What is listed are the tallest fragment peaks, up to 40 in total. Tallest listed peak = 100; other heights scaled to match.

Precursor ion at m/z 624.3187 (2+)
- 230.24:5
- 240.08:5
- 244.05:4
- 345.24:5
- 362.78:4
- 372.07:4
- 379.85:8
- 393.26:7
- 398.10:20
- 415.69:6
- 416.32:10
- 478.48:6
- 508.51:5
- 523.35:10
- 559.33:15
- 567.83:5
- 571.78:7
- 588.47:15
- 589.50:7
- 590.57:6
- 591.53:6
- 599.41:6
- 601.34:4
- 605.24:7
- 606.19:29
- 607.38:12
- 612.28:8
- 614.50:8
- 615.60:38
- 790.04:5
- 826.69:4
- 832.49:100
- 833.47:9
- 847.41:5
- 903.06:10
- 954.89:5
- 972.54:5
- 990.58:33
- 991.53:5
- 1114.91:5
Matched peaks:
- y4, 523.35
- y7, 832.49
- y9, 990.58
- b4, 345.24
- b5, 416.32
- b7, 612.28
- b9, 826.69
- y2-H2O, 244.05
- y9-H2O, 972.54
- b3-H2O, 240.08
- b5-H2O, 398.10
- a3, 230.24
- precursor-H2O(2+), 615.60
- y7+i, 833.47
- y9+i, 991.53
Sequence: ASVSAPVLTC[Carbamidomethyl]DK, 0.99
PTMs: carbamidomethylation on C10
Elemental formula: C52H90N14O19S
Calculated mass: 1246.6227 Da
Precursor error: +0.1 ppm
Observed mass: 1246.623 Da
Residues the ladder does not order: A1-V3, P6-V7, C10-K12

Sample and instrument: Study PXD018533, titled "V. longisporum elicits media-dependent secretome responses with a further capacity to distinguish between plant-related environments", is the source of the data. Organism: Verticillium longisporum. Supernatant proteins precipitated with TCA/acetone, separated by 12% SDS-PAGE, lanes cut into ten slices, in-gel trypsin digestion; C18 PepMap nano-LC with LTQ Velos Pro MS/MS; Proteome Discoverer Sequest/Mascot search, spectral counting. Recorded for this sample: strain: Vl43; material: culture supernatant (exoproteome); medium: simulated xylem medium; time: 4 days in test medium after 4 days pre-culture. Protein cleavage by trypsin. Mass spectrometer: LTQ Orbitrap Velos. Fragmentation method: CID. The fragment scans are low resolution (about ±0.5 m/z).